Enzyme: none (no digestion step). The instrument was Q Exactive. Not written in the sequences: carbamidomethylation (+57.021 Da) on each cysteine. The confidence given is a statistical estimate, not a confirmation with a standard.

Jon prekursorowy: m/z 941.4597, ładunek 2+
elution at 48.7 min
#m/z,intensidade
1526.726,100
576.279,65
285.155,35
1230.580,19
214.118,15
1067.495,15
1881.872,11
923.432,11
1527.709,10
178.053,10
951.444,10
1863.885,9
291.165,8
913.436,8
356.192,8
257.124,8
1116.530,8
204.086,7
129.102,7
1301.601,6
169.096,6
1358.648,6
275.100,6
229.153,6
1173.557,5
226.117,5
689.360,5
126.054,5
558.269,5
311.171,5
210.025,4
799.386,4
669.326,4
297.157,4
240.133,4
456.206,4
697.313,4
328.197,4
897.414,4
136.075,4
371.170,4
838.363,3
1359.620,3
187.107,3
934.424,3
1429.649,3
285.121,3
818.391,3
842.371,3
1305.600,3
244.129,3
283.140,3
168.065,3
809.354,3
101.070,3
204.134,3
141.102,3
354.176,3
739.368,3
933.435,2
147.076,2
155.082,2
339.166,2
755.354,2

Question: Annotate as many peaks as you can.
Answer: y2 +GK = 204.13 | y3 +S = 291.17 | y6 +PGM = 576.28 | y7 +L = 689.36 | y8 +E = 818.39 | y11 +PSN = 1116.53 | y12 +G = 1173.56 | y13 +G = 1230.58 | y14 +A = 1301.60 | y15 +G = 1358.65 | y16 +A = 1429.65 | y17 +P = 1526.73 | y18²⁺ +A = 799.39 | b2 +VN = 214.12 | b3 +A = 285.16 | b4 +A = 356.19 | y1-H2O = 129.10 | y2-NH3 = 187.11 | y6-H2O = 558.27 | y17-NH3²⁺ = 755.35 | b4-NH3 = 339.17 | b12-NH3 = 933.44 | a4 = 328.20 | int AP-CO = 141.10 | int GP = 155.08 | int AP = 169.10 | int PAG = 226.12 | int AAP = 240.13 | int NAA = 257.12 | int AGGP = 283.14 | int APAG = 297.16 | int AAPA = 311.17 | int NAAP = 354.18

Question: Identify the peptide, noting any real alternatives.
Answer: VNAAPAGAGGPSNELPGMSGK, almost certain

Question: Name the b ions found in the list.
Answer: b2, b3 and b4.

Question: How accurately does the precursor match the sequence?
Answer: Against the calculated m/z of 941.4598, the error is -0.1 ppm.

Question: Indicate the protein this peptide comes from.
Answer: Synaptopodin-2 (Synpo2, Q91YE8), residues 844 to 864.